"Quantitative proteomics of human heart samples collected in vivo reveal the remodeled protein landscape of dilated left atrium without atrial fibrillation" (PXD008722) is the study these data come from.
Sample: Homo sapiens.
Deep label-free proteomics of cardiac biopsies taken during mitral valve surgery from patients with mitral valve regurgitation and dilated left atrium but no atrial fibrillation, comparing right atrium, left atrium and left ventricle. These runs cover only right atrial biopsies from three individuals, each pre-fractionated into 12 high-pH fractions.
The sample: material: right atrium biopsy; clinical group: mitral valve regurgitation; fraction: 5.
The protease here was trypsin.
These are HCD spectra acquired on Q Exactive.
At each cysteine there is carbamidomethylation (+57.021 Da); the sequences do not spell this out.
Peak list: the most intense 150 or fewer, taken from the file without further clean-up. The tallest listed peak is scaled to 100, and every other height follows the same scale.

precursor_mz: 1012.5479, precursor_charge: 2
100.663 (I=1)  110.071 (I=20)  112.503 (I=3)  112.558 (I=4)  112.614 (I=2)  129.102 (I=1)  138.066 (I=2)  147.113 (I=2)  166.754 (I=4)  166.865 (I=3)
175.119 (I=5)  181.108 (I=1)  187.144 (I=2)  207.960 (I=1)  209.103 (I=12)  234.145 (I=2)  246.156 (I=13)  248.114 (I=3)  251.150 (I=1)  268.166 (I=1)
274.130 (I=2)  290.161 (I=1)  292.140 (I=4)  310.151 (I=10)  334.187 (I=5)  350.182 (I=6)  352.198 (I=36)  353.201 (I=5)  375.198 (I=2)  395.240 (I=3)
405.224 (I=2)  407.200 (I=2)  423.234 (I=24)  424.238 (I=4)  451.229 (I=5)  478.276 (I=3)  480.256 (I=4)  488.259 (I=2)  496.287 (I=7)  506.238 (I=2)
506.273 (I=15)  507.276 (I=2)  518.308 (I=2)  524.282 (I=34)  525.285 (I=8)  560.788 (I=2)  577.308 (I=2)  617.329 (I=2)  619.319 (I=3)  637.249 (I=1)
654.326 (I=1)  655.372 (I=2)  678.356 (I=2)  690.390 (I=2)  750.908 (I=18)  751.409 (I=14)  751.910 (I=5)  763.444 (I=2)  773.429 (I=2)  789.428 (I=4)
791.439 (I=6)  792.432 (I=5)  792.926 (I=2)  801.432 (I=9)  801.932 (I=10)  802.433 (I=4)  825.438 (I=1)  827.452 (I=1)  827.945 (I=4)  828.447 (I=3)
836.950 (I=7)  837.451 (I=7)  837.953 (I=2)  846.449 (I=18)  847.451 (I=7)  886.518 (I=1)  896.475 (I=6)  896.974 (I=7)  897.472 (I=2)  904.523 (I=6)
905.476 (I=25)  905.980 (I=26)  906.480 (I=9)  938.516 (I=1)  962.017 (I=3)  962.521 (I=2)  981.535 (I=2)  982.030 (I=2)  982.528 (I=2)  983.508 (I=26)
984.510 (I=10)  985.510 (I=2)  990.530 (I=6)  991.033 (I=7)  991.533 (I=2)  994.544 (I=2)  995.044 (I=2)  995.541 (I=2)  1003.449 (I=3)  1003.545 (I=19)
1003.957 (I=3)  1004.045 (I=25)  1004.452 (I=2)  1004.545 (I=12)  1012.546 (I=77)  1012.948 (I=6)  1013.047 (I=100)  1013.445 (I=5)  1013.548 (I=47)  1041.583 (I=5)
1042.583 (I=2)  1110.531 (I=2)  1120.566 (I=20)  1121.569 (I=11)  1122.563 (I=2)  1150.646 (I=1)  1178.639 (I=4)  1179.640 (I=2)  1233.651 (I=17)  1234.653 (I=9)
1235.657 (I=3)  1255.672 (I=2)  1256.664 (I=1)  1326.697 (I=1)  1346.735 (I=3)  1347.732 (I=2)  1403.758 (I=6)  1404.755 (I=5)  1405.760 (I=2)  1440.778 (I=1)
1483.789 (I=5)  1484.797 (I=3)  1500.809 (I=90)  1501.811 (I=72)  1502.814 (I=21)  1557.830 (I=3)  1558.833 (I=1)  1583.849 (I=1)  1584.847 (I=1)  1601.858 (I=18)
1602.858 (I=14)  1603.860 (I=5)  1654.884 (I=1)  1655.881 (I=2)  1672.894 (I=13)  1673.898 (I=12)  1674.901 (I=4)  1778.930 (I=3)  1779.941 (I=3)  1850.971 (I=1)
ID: TLHATPGILHHGGILMEAR
Reliability: firm, 99%
Next best: -
Formula: C89H146N28O24S | Monoisotopic mass: 2023.0785 Da | Precursor error: +1.3 ppm | Share of listed intensity explained: 90% | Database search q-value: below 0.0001 | Source protein: Xin actin-binding repeat-containing protein 1 (XIRP1, Q702N8) | Residues: 777-795 | Measured neutral mass: 2023.081 Da
Peak identities: [(1013.047, "parent++ 13C"), (1500.809, "y14"), (1012.546, "parent++"), (1501.811, "y14 13C"), (1013.548, "parent++ 13C2"), (352.198, "b3"), (524.282, "b5"), (905.980, "y17++ 13C"), (983.508, "y9"), (905.476, "y17++"), (1004.045, "parent-H2O++ 13C"), (423.234, "b4"), (1502.814, "y14 13C2"), (1120.566, "y10"), (110.071, "immonium H"), (1003.545, "parent-H2O++"), (1601.858, "y15"), (846.449, "y8"), (750.908, "y14++"), (1233.651, "y11"), (506.273, "b5-H2O"), (1602.858, "y15 13C"), (751.409, "y14++ 13C"), (246.156, "y2"), (1672.894, "y16"), (209.103, "internal HA"), (1004.545, "parent-H2O++ 13C2"), (1673.898, "y16 13C"), (1121.569, "y10 13C"), (310.151, "internal HAT"), (984.510, "y9 13C"), (801.932, "y15++ 13C"), (801.432, "y15++"), (906.480, "y17++ 13C2"), (1234.653, "y11 13C"), (525.285, "b5 13C"), (836.950, "y16++"), (896.974, "y17-NH3++"), (496.287, "a5"), (847.451, "y8 13C"), (837.451, "y16++ 13C"), (1403.758, "y13"), (904.523, "b9"), (791.439, "b8"), (896.475, "y17-H2O++"), (175.119, "y1"), (751.910, "y14++ 13C2"), (1603.860, "y15 13C2"), (792.432, "y15-H2O++"), (1041.583, "b10"), (1404.755, "y13 13C"), (353.201, "b3 13C"), (334.187, "b3-H2O"), (1483.789, "y14-NH3"), (424.238, "b4 13C"), (789.428, "y7"), (1178.639, "b11"), (1674.901, "y16 13C2"), (292.140, "internal HAT-H2O"), (827.945, "y16-H2O++"), (802.433, "y15++ 13C2"), (619.319, "y5"), (395.240, "a4"), (828.447, "y16-H2O++ 13C"), (1779.941, "b17 13C"), (1235.657, "y11 13C2"), (1346.735, "y12"), (1484.797, "y14-NH3 13C"), (1778.930, "b17"), (962.017, "y18++"), (1042.583, "b10 13C"), (897.472, "y17-NH3++ 13C"), (1405.760, "y13 13C2"), (1179.640, "b11 13C"), (507.276, "b5-H2O 13C"), (405.224, "b4-H2O"), (962.521, "y18++ 13C"), (985.510, "y9 13C2"), (187.144, "a2"), (837.953, "y16++ 13C2"), (1122.563, "y10 13C2"), (678.356, "b7"), (518.308, "internal PGILH"), (560.788, "y10++"), (763.444, "a8"), (1347.732, "y12 13C"), (506.238, "y4"), (375.198, "y3"), (1655.881, "y16-H2O 13C"), (773.429, "b8-H2O"), (407.200, "internal HATP"), (617.329, "y11++"), (251.150, "internal LH"), (1654.884, "y16-H2O"), (268.166, "internal PGI"), (181.108, "internal HA-CO"), (1584.847, "y15-H2O 13C"), (1150.646, "a11"), (1583.849, "y15-H2O"), (886.518, "b9-H2O")]